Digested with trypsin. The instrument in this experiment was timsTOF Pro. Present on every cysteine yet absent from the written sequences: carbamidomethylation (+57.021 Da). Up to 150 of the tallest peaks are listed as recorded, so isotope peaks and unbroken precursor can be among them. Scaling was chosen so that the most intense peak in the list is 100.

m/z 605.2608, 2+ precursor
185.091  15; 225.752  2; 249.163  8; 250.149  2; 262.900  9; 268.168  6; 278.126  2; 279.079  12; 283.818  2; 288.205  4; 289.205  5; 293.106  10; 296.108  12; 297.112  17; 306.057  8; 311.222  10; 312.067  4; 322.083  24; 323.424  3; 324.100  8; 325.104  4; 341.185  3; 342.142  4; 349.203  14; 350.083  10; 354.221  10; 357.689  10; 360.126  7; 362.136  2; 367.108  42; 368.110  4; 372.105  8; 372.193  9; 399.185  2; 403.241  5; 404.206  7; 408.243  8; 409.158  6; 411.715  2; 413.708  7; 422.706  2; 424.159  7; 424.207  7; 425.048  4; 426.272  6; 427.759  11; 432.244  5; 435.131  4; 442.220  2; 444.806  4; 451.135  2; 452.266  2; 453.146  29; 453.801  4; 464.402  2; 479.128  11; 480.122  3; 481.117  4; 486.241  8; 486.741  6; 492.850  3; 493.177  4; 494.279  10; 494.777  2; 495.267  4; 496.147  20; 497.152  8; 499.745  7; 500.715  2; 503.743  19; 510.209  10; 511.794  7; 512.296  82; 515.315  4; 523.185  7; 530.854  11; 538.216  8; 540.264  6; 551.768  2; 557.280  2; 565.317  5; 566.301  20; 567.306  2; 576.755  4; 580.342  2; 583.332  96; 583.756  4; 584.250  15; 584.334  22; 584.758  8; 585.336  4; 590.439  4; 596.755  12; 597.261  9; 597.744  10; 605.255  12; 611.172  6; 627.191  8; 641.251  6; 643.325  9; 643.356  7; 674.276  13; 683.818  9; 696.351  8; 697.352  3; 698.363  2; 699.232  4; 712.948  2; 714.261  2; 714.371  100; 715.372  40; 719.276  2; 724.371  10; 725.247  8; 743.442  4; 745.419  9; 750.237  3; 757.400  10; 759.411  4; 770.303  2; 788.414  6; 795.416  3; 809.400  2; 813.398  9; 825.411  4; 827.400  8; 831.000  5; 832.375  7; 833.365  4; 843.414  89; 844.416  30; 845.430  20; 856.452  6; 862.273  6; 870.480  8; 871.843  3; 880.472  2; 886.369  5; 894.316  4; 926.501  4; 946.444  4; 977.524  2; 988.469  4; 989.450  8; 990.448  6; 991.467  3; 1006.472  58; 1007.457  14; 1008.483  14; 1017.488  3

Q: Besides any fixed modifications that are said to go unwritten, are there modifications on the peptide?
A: Yes; carbamylation on the N-terminus.

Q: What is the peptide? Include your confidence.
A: [Carbamyl]-CYEMASHLR, probability 0.90

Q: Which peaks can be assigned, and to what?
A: y2 288.205, y6^2+ 357.689, b2 367.108, b2 isotope 368.110, y4-H2O 494.279, y4-NH3 495.267, b3 496.147, b3 isotope 497.152, y8^2+ 503.743, y4 512.296, y5-H2O 565.317, y5-NH3 566.301, y5-NH3 isotope 567.306, y5 583.332, y5 isotope 584.334, y5 2nd isotope 585.336, b4 627.191, y6 714.371, y6 isotope 715.372, y7-H2O 825.411, y7 843.414, y7 isotope 844.416, y8-H2O 988.469, y8-NH3 989.450, y8-NH3 isotope 990.448, y8 1006.472

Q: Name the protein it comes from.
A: Profilin (JEQ12_003143, A0A836CZI7), residues 177 to 185 (not unique: other genes encoding it, 1).

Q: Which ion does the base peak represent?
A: m/z 714.371, ion y6, the last 6 residues (MASHLR), charge 1+.

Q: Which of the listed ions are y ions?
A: y2, y4, y5, y6, y7 and y8.

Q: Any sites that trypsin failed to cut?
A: No.